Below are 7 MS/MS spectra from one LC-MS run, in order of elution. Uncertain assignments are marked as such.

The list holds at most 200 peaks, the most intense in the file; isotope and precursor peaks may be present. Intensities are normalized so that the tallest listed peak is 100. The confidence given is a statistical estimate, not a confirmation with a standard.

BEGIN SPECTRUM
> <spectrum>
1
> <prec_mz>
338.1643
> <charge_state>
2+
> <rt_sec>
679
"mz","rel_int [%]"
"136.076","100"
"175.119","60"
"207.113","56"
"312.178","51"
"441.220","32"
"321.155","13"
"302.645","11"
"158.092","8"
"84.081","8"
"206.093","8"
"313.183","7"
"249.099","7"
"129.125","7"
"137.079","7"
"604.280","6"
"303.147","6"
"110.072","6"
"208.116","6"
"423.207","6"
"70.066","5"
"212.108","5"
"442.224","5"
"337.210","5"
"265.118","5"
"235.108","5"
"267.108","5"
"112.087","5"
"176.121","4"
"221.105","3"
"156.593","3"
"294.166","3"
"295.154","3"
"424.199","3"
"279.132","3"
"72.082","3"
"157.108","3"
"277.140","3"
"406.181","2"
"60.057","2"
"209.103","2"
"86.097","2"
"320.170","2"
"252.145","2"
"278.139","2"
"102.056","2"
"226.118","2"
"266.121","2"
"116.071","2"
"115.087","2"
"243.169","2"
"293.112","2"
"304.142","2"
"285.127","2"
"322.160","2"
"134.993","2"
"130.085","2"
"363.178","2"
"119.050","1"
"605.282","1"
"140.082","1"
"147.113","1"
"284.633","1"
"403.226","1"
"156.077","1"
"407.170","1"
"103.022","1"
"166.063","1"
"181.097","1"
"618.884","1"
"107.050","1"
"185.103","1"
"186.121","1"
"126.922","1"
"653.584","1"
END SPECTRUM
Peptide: none found

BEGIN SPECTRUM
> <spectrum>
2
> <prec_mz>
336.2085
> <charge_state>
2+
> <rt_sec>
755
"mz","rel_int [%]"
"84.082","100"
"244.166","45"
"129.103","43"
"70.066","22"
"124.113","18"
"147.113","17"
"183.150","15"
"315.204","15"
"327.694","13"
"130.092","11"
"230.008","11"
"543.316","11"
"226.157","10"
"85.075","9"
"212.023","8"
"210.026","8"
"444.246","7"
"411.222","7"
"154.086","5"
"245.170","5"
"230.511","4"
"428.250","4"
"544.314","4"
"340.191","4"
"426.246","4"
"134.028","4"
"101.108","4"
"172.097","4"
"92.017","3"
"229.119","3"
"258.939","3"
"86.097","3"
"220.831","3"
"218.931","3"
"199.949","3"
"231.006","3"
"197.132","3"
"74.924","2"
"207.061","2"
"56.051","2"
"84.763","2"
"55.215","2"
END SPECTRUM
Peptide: unidentified

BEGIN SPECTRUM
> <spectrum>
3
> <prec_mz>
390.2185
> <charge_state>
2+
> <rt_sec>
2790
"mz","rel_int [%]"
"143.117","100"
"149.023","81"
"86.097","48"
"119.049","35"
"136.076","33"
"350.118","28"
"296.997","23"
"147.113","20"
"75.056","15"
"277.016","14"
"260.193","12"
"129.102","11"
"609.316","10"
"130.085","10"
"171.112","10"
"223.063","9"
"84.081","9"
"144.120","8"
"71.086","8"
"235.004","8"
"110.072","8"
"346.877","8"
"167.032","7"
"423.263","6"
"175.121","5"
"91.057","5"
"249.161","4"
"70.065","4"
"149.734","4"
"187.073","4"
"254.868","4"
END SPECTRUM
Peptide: GIGEYIK
Match probability: 50%
Other possibilities: GLGEYIK (prob. 10%)
The sequence fits with Ile and with Leu.
Peak assignments (first sequence):
* 84.081 = immonium K-NH3
* 86.097 = immonium L/I
* 129.102 = y1-H2O
* 130.085 = y1-NH3
* 136.076 = immonium Y
* 143.117 = a2
* 144.120 = a2 isotope
* 147.113 = y1
* 171.112 = b2
* 187.073 = internal GE
* 260.193 = y2
* 423.263 = y3
* 609.316 = y5

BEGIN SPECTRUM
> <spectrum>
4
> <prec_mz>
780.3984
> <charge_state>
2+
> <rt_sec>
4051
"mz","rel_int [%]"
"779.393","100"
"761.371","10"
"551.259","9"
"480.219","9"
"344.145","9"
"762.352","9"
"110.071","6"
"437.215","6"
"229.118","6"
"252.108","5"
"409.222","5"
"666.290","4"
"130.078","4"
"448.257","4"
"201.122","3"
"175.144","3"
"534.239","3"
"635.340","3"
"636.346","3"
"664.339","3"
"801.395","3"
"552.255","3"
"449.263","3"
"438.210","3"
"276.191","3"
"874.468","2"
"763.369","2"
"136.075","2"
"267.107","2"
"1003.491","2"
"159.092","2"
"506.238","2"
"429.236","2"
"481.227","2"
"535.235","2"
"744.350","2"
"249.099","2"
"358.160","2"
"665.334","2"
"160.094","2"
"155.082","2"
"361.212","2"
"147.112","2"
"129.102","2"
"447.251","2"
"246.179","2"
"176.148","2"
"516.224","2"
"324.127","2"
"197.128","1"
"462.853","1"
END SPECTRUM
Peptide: unidentified

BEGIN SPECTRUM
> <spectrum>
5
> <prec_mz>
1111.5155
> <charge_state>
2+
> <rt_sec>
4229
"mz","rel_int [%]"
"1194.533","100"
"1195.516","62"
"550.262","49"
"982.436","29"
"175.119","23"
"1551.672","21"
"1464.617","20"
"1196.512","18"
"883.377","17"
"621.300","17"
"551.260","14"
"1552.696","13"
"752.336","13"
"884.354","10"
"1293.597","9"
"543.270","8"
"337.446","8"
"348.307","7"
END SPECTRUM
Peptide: LSLDNQSGNVPDVMMAPYDR
Match probability: 99%
Organism: Streptococcus pneumoniae
Peak assignments:
* 175.119 = y1
* 543.270 = b5
* 550.262 = y4
* 621.300 = y5
* 752.336 = y6
* 883.377 = y7
* 982.436 = y8
* 1194.533 = y10
* 1293.597 = y11
* 1551.672 = y14

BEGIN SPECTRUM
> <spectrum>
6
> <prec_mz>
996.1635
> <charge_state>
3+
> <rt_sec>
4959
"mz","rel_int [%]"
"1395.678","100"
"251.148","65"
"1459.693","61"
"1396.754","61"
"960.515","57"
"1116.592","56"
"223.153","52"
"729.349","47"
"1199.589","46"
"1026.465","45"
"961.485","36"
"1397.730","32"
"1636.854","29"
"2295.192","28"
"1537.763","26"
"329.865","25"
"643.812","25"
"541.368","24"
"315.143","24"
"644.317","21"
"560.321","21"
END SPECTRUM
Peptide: HLEFFNTHPYVAAPVM[Oxidation]GVTLALEEER
Match probability: 60%
Peak assignments:
* 223.153 = a2
* 251.148 = b2
* 643.812 = b10++
* 644.317 = b10++ isotope
* 729.349 = y6-NH3
* 960.515 = y8
* 1026.465 = b8
* 1116.592 = y10
* 2295.192 = y21-H2O

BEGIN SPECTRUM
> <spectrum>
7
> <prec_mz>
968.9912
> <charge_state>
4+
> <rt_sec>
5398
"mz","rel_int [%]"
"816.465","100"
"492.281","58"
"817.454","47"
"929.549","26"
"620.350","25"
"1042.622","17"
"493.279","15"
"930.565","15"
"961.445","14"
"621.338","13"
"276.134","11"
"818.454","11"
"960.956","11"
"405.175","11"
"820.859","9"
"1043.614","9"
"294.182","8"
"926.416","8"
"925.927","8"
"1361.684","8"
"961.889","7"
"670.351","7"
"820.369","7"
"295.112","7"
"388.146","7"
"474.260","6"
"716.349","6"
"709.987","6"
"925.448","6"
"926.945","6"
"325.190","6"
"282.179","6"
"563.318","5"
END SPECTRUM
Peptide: VLPTPM[Oxidation]M[Oxidation]NIINGGSHSDAPIAFQEFMILPVGAPTFK
Match probability: 20%
Other possibilities: VLPTPMM[Oxidation]NIINGGSHSDAPIAFQEFM[Oxidation]ILPVGAPTFK (prob. 20%); VLPTPM[Oxidation]MNIINGGSHSDAPIAFQEFM[Oxidation]ILPVGAPTFK (prob. 20%)
The doubt is over which residue is modified.
Peak assignments (first sequence):
* 276.134 = internal FQ
* 294.182 = y2
* 325.190 = internal PVGA
* 405.175 = internal FQE
* 492.281 = y4
* 563.318 = y5
* 620.350 = y6
* 816.465 = y8
* 925.448 = b18-H2O++
* 925.927 = b18-NH3++
* 929.549 = y9
* 1042.622 = y10

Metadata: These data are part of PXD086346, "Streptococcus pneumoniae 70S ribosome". The biological source of the sample is Streptococcus pneumoniae TIGR4. Recorded for this sample: strain: TIGR4; material: purified 70S ribosome; genotype: wild type; extract: in-gel trypsin digest, three gel slices. Proteins were digested with trypsin. The experiment used Q Exactive HF as its mass spectrometer.